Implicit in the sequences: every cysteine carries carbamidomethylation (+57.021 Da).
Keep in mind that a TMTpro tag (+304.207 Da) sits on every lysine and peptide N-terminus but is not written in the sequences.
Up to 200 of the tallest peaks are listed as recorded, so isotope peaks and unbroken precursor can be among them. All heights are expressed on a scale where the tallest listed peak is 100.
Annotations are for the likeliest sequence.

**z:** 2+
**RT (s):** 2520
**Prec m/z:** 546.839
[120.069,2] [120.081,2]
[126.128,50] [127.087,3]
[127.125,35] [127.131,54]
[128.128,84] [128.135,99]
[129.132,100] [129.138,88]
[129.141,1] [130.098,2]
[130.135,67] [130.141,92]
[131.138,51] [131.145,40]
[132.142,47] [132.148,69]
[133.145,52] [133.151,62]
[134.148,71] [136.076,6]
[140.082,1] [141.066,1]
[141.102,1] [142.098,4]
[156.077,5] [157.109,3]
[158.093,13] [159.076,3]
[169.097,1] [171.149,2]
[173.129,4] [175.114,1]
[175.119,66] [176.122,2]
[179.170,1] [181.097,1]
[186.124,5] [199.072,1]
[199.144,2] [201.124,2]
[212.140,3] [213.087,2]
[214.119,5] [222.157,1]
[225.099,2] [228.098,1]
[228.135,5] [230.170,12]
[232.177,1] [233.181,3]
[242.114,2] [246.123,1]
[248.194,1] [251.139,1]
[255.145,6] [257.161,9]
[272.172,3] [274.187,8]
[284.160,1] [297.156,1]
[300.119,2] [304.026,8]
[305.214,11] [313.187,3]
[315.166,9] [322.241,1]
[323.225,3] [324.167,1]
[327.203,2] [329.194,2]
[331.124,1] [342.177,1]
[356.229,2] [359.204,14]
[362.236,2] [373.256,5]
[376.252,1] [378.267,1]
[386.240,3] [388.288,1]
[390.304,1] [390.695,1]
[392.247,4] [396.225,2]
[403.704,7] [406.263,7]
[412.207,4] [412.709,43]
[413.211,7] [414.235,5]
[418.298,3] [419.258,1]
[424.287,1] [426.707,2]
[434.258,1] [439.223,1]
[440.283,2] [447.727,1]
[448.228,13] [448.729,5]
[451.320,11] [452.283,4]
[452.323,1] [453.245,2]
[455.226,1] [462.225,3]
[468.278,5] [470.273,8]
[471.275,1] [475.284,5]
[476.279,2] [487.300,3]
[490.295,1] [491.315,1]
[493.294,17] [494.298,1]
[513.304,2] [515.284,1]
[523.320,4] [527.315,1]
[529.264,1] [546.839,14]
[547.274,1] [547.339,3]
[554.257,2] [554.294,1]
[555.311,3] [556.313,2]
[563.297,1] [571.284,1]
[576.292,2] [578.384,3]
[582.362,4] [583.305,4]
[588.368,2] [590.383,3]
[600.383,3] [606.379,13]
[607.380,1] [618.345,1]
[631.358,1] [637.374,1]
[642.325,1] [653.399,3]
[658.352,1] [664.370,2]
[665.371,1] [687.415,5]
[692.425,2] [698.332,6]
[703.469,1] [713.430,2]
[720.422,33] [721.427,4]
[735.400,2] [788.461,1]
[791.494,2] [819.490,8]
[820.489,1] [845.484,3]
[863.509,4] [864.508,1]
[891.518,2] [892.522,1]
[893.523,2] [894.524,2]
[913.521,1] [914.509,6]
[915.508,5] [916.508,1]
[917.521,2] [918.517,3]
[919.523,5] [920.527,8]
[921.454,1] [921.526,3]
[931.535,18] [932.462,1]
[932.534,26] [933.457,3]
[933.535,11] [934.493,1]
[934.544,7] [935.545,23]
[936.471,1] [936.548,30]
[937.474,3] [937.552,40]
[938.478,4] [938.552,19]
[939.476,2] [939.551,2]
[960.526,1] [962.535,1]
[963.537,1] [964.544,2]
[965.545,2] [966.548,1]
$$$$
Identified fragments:
m/z 126.128: tag reporter
m/z 127.125: tag reporter
m/z 127.131: tag reporter
m/z 128.128: tag reporter
m/z 128.135: tag reporter
m/z 129.132: tag reporter
m/z 129.138: tag reporter
m/z 129.141: tag reporter
m/z 130.135: tag reporter
m/z 130.141: tag reporter
m/z 131.138: tag reporter
m/z 131.145: tag reporter
m/z 132.142: tag reporter
m/z 132.148: tag reporter
m/z 133.145: tag reporter
m/z 133.151: tag reporter
m/z 134.148: tag reporter
m/z 157.109: y1-H2O
m/z 158.093: y1-NH3
m/z 175.119: y1
m/z 176.122: y1 13C
m/z 257.161: y2-NH3
m/z 274.187: y2
m/z 297.156: internal SIN-H2O
m/z 305.214: intact tag
m/z 313.187: internal NVV
m/z 315.166: internal SIN
m/z 327.203: internal INV
m/z 356.229: y3-NH3
m/z 373.256: y3
m/z 378.267: a1
m/z 406.263: b1
m/z 414.235: internal SINV
m/z 470.273: y4-NH3
m/z 471.275: y4-NH3 13C
m/z 475.284: b2-H2O
m/z 487.300: y4
m/z 493.294: b2
m/z 494.298: b2 13C
m/z 546.839: prec^2
m/z 547.339: prec^2 13C
m/z 578.384: a3
m/z 588.368: b3-H2O
m/z 600.383: y5
m/z 606.379: b3
m/z 607.380: b3 13C
m/z 687.415: y6
m/z 692.425: a4
m/z 720.422: b4
m/z 721.427: b4 13C
m/z 791.494: a5
m/z 819.490: b5
m/z 820.489: b5 13C
What it could be:
#1 TSINVVR	very strong, 99%
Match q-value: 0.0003
Order not fixed by the main ion series: none

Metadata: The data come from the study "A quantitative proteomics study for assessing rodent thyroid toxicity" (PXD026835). Species: Rattus norvegicus. Conditions of this sample: strain: Wistar (RjHan:WI), male; material: liver; fraction: 1. Protein digestion was performed with trypsin. Instrument: Q Exactive HF, HCD.